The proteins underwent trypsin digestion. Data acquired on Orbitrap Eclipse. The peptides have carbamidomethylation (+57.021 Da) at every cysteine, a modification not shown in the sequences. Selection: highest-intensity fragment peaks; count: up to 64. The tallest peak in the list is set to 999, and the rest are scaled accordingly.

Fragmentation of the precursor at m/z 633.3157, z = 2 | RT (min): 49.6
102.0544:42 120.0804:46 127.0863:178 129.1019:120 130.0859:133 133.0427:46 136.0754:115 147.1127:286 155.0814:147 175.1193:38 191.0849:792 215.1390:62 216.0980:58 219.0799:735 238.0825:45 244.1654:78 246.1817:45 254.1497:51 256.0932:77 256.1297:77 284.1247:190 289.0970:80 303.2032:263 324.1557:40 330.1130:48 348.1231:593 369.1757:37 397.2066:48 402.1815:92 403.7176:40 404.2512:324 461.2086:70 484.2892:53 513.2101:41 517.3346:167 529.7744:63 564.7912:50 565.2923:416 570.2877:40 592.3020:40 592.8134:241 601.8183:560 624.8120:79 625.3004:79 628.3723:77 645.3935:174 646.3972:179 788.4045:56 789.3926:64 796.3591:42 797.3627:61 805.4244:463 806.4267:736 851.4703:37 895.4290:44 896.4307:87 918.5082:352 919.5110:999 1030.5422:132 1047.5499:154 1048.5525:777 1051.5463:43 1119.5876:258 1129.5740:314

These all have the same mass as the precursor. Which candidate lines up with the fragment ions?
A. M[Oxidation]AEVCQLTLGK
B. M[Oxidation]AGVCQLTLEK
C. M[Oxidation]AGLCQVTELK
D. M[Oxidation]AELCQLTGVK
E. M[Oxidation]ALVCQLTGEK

Best fit: D

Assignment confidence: very strong
Fragment matches: immonium E 102.0544; y1-H2O 129.1019; y1-NH3 130.0859; immonium C(cam) 133.0427; y1 147.1127; b2-CH4SO 155.0814; a2 191.0849; internal LT 215.1390; b2 219.0799; y2 246.1817; b3-CH4SO 284.1247; internal CQ 289.0970; y3 303.2032; b3-H2O 330.1130; b3 348.1231; b4-CH4SO 397.2066; internal LCQ 402.1815; y4 404.2512; b4 461.2086; y5 517.3346; y6-NH3 628.3723; y6 645.3935; y7-NH3 788.4045; y7 805.4244; y8 918.5082; y9 1047.5499